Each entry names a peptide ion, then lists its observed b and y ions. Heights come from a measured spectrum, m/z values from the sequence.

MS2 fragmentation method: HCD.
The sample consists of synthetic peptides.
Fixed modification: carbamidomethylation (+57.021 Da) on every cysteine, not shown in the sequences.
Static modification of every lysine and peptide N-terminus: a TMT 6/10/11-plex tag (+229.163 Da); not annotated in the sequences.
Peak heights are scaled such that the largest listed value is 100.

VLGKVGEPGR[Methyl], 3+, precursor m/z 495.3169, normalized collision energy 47
<p m="172.108" h="60"/> <y3²⁺> | <p m="189.135" h="71"/> <y1>
<p m="246.156" h="4"/> <y2> | <p m="329.239" h="52"/> <b1>
<p m="343.209" h="100"/> <y3> | <p m="428.805" h="19"/> <b4²⁺>
<p m="442.323" h="17"/> <b2> | <p m="472.251" h="3"/> <y4>
<p m="478.339" h="4"/> <b5²⁺> | <p m="499.344" h="10"/> <b3>
<p m="506.850" h="6"/> <b6²⁺> | <p m="521.814" h="3"/> <y8²⁺>
<p m="529.273" h="14"/> <y5> | <p m="571.371" h="8"/> <b7²⁺>
<p m="578.356" h="4"/> <y9²⁺> | <p m="628.341" h="6"/> <y6>
<p m="985.599" h="4"/> <y7>

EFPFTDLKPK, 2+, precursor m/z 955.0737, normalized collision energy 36
<p m="359.213" h="84"/> <b1> | <p m="376.276" h="10"/> <y1>
<p m="473.328" h="100"/> <y2> | <p m="506.281" h="68"/> <b2>
<p m="529.852" h="2"/> <y5²⁺> | <p m="580.376" h="3"/> <y6²⁺>
<p m="603.334" h="7"/> <b3> | <p m="702.437" h="26"/> <y8²⁺>
<p m="718.913" h="24"/> <b8²⁺> | <p m="750.402" h="9"/> <b4>
<p m="767.440" h="2"/> <b9²⁺> | <p m="775.971" h="24"/> <y9²⁺>
<p m="830.586" h="17"/> <y3> | <p m="851.450" h="6"/> <b5>
<p m="943.670" h="43"/> <y4> | <p m="966.477" h="48"/> <b6>
<p m="1058.697" h="10"/> <y5> | <p m="1079.561" h="13"/> <b7>
<p m="1159.745" h="11"/> <y6> | <p m="1306.813" h="6"/> <y7>
<p m="1403.866" h="43"/> <y8> | <p m="1436.819" h="22"/> <b8>
<p m="1550.935" h="11"/> <y9>

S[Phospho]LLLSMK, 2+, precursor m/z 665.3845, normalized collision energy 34
<p m="376.276" h="60"/> <y1> | <p m="397.169" h="56"/> <b1>
<p m="507.316" h="35"/> <y2> | <p m="510.253" h="5"/> <b2>
<p m="594.348" h="100"/> <y3> | <p m="623.337" h="36"/> <b3>
<p m="707.432" h="68"/> <y4> | <p m="736.421" h="21"/> <b4>
<p m="820.516" h="38"/> <y5> | <p m="823.453" h="3"/> <b5>
<p m="933.600" h="36"/> <y6>

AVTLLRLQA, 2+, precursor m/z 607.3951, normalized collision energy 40
<p m="218.114" h="9"/> <y2> | <p m="301.207" h="79"/> <b1>
<p m="400.276" h="46"/> <b2> | <p m="442.300" h="53"/> <b6²⁺>
<p m="457.295" h="8"/> <y8²⁺> | <p m="487.299" h="7"/> <y4>
<p m="498.842" h="8"/> <b7²⁺> | <p m="501.323" h="70"/> <b3>
<p m="562.871" h="13"/> <b8²⁺> | <p m="600.383" h="15"/> <y5>
<p m="614.407" h="100"/> <b4> | <p m="713.467" h="9"/> <y6>
<p m="727.492" h="37"/> <b5> | <p m="814.515" h="29"/> <y7>
<p m="913.583" h="39"/> <y8>